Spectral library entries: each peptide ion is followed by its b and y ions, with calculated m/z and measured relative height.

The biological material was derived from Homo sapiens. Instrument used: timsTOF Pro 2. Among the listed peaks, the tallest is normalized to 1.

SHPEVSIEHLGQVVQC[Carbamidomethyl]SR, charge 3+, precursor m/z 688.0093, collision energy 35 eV
225.098=0.315 = b2
422.182=0.142 = y3
467.232=0.019 = y8++
508.743=0.154 = b9++
523.774=0.208 = y9++
550.240=0.148 = y4
550.262=0.132 = b5
565.285=0.354 = b10++
592.304=0.111 = y10++
593.796=0.245 = b11++
637.294=0.193 = b6
649.309=0.130 = y5
656.825=0.307 = y11++
657.826=0.179 = b12++
707.360=0.167 = b13++
713.367=0.189 = y12++
748.377=0.208 = y6
750.378=0.089 = b7
756.883=0.226 = y13++
756.894=0.214 = b14++
806.417=0.208 = y14++
870.939=0.128 = y15++
876.436=0.084 = y7
879.421=0.140 = b8
919.465=1.000 = y16++
933.457=0.167 = y8
1016.480=0.113 = b9
1046.541=0.130 = y9
1183.600=0.140 = y10
1314.644=0.019 = b12
1425.727=0.119 = y12

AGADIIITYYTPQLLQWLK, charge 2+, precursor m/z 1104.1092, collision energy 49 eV
446.276=0.281 = y3
541.298=1.000 = b6
654.382=0.829 = b7
755.430=0.634 = b8
800.503=0.476 = y6
918.493=0.695 = b9
1025.614=0.622 = y8
1081.556=0.378 = b10
1553.836=0.402 = y12

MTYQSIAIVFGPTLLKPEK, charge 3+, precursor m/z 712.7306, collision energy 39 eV
233.095=0.541 = b2
373.208=0.488 = y3
396.159=0.205 = b3
414.763=0.459 = y7++
463.289=0.562 = y8++
491.800=0.742 = y9++
501.303=0.364 = y4
524.217=0.343 = b4
565.334=1.000 = y10++
611.249=0.208 = b5
614.387=0.173 = y5
614.869=0.307 = y11++
671.411=0.382 = y12++
706.929=0.322 = y13++
724.333=0.293 = b6
727.471=0.247 = y6
763.471=0.382 = y14++
795.371=0.477 = b7
806.987=0.261 = y15++
828.519=0.074 = y7
871.017=0.339 = y16++
908.455=0.346 = b8
925.572=0.459 = y8
952.548=0.212 = y17++
982.593=0.869 = y9
1003.072=0.265 = y18++
1007.523=0.170 = b9
1129.662=0.502 = y10
1154.591=0.092 = b10
1228.730=0.452 = y11
1341.814=0.201 = y12
1412.851=0.212 = y13
1612.967=0.233 = y15

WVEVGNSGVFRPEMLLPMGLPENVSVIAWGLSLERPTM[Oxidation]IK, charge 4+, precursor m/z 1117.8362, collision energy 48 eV
381.221=0.465 = y6++
415.198=0.247 = b3
514.266=0.523 = b4
571.287=0.453 = b5
605.333=0.294 = y5
685.330=0.300 = b6
772.362=0.371 = b7
815.953=1.000 = y14++
851.424=0.435 = b15++
890.476=0.200 = y7
907.967=0.400 = b16++
909.003=0.588 = y16++
956.493=0.641 = b17++
1022.013=0.523 = b18++
1050.524=0.471 = b19++
1128.606=0.553 = y20++
1213.659=0.247 = y22++
1327.706=0.653 = y24++
1446.777=0.118 = y12
1517.814=0.541 = y13

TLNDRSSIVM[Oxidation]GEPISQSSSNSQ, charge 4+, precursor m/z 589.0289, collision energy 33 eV
737.306=0.722 = y7
765.385=0.753 = b14++
824.338=1.000 = y8
887.458=0.783 = b8
1220.539=0.536 = y12

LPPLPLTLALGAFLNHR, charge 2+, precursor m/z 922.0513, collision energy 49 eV
308.197=1.000 = b3
312.178=0.484 = y2
421.281=0.692 = b4
518.334=0.377 = b5
539.305=0.239 = y4
631.418=0.616 = b6
686.373=0.396 = y5
732.465=0.321 = b7
757.410=0.346 = y6
814.432=0.843 = y7
845.549=0.434 = b8
916.587=0.327 = b9
927.516=0.384 = y8
998.553=0.465 = y9
1111.637=0.409 = y10
1157.729=0.371 = b12
1212.685=0.251 = y11
1325.769=0.271 = y12
1422.822=0.396 = y13

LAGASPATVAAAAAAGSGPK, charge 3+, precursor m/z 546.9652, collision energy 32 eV
242.150=0.836 = b3
445.241=0.484 = y5
516.278=0.672 = y6
568.309=0.475 = b7
587.315=0.508 = y7
620.338=1.000 = y15++
658.352=0.074 = y8
669.357=0.664 = b8
729.389=0.746 = y9
800.426=0.426 = y10
871.463=0.729 = y11
910.499=0.459 = b11
970.532=0.369 = y12

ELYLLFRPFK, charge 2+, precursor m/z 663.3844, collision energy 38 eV
243.134=0.163 = b2
294.181=0.196 = y2
391.234=0.303 = y3
406.197=0.538 = b3
519.281=0.182 = b4
547.335=0.205 = y4
632.365=0.193 = b5
694.404=0.767 = y5
779.434=0.128 = b6
807.488=1.000 = y6
920.572=0.756 = y7
935.535=0.114 = b7
1083.635=0.565 = y8
1179.656=0.108 = b9
1196.719=0.105 = y9

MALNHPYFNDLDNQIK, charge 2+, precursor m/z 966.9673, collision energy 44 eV
502.298=0.562 = y4
567.271=1.000 = b5
617.325=0.451 = y5
730.409=0.361 = y6
827.387=0.375 = b7
845.436=0.340 = y7
959.479=0.660 = y8
1088.498=0.062 = b9
1203.525=0.410 = b10
1316.609=0.215 = b11
1366.664=0.507 = y11
1431.636=0.361 = b12
1545.679=0.326 = b13

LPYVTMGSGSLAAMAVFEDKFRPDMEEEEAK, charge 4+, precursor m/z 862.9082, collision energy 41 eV
473.276=0.598 = b4
574.324=0.333 = b5
605.278=0.415 = y5
617.274=1.000 = y10++
705.364=0.547 = b6
734.320=0.428 = y6
754.856=0.598 = y12++
762.385=0.824 = b7
812.370=0.591 = y13++
906.439=0.182 = b9
950.425=0.503 = y15++
993.471=0.333 = b10
999.959=0.767 = y16++
1035.478=0.560 = y17++
1077.440=0.277 = y9
1100.998=1.000 = y18++
1106.555=0.723 = b11
1136.517=0.321 = y19++
1177.592=0.428 = b12
1235.119=0.365 = b23++
1248.629=0.176 = b13

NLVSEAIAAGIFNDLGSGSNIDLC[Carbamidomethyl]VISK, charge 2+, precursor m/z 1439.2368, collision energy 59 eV
327.203=0.405 = b3
347.229=0.490 = y3
414.235=0.464 = b4
446.297=0.418 = y4
543.277=0.569 = b5
606.328=0.856 = y5
614.314=0.490 = b6
719.412=0.451 = y6
727.398=1.000 = b7
798.436=0.353 = b8
834.439=0.379 = y7
869.473=0.523 = b9
926.494=0.373 = b10
947.523=0.268 = y8
1039.578=0.392 = b11
1186.647=0.274 = b12
1205.620=0.556 = y11
1292.651=0.346 = y12
1300.690=0.340 = b13
1349.673=0.333 = y13
1415.717=0.137 = b14
1462.757=0.314 = y14